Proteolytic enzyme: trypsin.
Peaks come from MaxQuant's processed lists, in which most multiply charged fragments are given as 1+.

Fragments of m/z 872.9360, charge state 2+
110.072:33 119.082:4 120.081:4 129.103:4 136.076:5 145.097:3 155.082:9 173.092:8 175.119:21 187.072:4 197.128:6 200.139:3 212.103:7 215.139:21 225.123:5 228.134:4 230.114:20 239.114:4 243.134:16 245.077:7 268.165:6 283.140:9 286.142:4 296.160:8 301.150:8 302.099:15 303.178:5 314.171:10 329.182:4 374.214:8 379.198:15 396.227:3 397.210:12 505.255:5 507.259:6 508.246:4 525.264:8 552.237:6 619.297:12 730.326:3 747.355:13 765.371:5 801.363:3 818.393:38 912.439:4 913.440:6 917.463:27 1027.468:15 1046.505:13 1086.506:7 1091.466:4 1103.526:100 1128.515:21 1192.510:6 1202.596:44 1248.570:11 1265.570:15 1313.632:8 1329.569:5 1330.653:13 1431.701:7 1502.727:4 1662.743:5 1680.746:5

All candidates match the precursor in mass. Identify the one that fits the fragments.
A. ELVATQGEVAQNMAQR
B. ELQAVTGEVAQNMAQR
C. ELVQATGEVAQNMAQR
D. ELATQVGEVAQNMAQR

D (ELATQVGEVAQNMAQR).

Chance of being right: 99%
What each peak is: int(AT-CO) 145.097, int(AT-H2O) 155.082, int(AT) 173.092, y1 175.119, int(GE) 187.072, int(QV-CO) 200.139, int(TQ-H2O) 212.103, a2 215.139, b2-H2O 225.123, int(QV) 228.134, int(TQ) 230.114, b2 243.134, int(ATQ-H2O) 283.140, int(VGE) 286.142, b3-H2O 296.160, int(ATQ) 301.150, y2 303.178, b3 314.171, int(TQV) 329.182, y3 374.214, b4-H2O 397.210, y4 505.255, b5-H2O 525.264, y5 619.297, y6-NH3 730.326, y6 747.355, y7-NH3 801.363, y7 818.393, y8 917.463, y9 1046.505, y10-NH3 1086.506, y10 1103.526, y11 1202.596, y12-NH3 1313.632, y12 1330.653, y13 1431.701, y14 1502.727